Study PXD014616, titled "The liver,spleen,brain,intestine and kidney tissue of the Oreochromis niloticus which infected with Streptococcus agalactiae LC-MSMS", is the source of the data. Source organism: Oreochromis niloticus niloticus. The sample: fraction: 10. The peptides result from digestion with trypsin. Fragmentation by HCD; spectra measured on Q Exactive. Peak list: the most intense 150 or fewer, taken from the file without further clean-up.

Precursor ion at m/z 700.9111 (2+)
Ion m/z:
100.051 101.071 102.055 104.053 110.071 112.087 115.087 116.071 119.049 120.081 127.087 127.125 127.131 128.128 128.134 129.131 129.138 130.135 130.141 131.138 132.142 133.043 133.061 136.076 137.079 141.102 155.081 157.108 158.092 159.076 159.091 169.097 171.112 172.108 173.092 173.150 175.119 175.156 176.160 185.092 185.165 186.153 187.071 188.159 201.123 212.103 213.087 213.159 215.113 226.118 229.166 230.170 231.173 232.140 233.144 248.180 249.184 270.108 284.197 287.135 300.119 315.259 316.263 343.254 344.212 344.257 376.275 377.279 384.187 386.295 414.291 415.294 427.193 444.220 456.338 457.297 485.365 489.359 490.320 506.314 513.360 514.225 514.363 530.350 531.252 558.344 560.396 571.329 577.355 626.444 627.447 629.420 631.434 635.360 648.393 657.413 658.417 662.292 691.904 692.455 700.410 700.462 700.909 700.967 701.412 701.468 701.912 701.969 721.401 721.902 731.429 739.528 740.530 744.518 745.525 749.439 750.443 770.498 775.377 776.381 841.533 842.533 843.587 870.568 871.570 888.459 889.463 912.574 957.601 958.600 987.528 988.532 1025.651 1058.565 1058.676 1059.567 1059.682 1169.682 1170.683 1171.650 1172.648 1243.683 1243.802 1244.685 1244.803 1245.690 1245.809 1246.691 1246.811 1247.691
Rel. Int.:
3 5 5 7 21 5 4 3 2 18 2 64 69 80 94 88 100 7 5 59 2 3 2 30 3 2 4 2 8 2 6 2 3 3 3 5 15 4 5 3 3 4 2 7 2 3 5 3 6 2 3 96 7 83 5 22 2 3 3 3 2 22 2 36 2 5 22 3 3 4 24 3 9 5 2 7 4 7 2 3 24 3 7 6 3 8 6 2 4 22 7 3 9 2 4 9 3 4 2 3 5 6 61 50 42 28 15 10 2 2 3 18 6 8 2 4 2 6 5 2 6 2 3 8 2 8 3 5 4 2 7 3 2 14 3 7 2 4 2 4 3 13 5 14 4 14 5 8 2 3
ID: (tmt)-LAVLLMSPDGR (high)
Modified residues: a TMT 6/10/11-plex tag on the N-terminus
Formula: C59[13C]4H110N15[15N]O17S
Monoisotopic mass: 1399.8060 Da
Share of listed intensity explained: 70%
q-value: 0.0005
Peptide ends: one end was not made by the enzyme
Order not shown by the fragments: P8-D9
Marked peaks:
ion	m/z
imm M	104.053
imm R-NH3	112.087
tag reporter	127.125
tag reporter	127.131
tag reporter	128.128
tag reporter	128.134
tag reporter	129.131
tag reporter	129.138
tag reporter	130.135
tag reporter	130.141
tag reporter	131.138
tag reporter isotope	132.142
y1-H2O	157.108
y1-NH3	158.092
int(AV)	171.112
y1	175.119
int(SP)	185.092
int(VL-CO)	185.165
int(PD)	213.087
int(VL)	213.159
y2-NH3	215.113
tag ion	230.170
tag ion isotope	231.173
y2	232.140
y2 isotope	233.144
int(PDG)	270.108
int(AVL)	284.197
int(SPD)	300.119
a1	315.259
a1 isotope	316.263
b1	343.254
b1 isotope	344.257
a2	386.295
b2	414.291
b2 isotope	415.294
y4-NH3	427.193
y4	444.220
a3	485.365
b3	513.360
y5-NH3	514.225
b3 isotope	514.363
y5	531.252
b4	626.444
b4 isotope	627.447
y6	662.292
precursor-H2O++	691.904
precursor++	700.909
precursor++ isotope	701.412
precursor++ 2nd isotope	701.912
b5	739.528
b5 isotope	740.530
y7	775.377
y7 isotope	776.381
b6	870.568
b6 isotope	871.570
y8	888.459
y8 isotope	889.463
b7	957.601
b7 isotope	958.600
y9	987.528
y9 isotope	988.532
y10	1058.565
y10 isotope	1059.567
b9	1169.682
b9 isotope	1170.683